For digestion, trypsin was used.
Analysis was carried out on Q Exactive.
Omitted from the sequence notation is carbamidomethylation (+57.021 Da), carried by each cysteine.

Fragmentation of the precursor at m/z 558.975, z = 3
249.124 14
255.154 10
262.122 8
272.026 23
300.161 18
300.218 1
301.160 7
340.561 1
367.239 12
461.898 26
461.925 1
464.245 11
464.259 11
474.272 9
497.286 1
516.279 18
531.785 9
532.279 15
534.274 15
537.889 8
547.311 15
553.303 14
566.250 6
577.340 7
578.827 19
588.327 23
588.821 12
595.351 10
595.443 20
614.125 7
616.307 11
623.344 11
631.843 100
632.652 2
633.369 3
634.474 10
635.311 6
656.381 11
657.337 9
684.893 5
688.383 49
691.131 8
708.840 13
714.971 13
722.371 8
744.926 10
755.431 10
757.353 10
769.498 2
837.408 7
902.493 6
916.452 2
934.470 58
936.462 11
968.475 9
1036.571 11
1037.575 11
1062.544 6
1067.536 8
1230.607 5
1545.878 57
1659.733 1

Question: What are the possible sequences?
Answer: {"EGIISLKPDTFEGLR": "99%"}

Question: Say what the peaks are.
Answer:
m/z 631.843: y11^2+
m/z 934.470: y8
m/z 1545.878: y14
m/z 688.383: y12^2+
m/z 588.327: y10^2+
m/z 300.161: b3
m/z 553.303: precursor-NH3^3+
m/z 249.124: int TF
m/z 1037.575: b10-H2O isotope
m/z 1036.571: b10-H2O
m/z 744.926: y13^2+
m/z 595.351: b6-H2O
m/z 531.785: y9^2+
m/z 657.337: b12-NH3^2+
m/z 474.272: y4
m/z 722.371: y6
m/z 837.408: y7
m/z 1062.544: y9
m/z 916.452: y8-H2O

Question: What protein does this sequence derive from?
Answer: Uncharacterized protein (CHLRE_10g424450v5, A8ICB0), residues 68 to 82.

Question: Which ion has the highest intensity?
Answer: m/z: 631.843 | Ion: y11^2+ | Description: the last 11 residues (SLKPDTFEGLR), charge 2+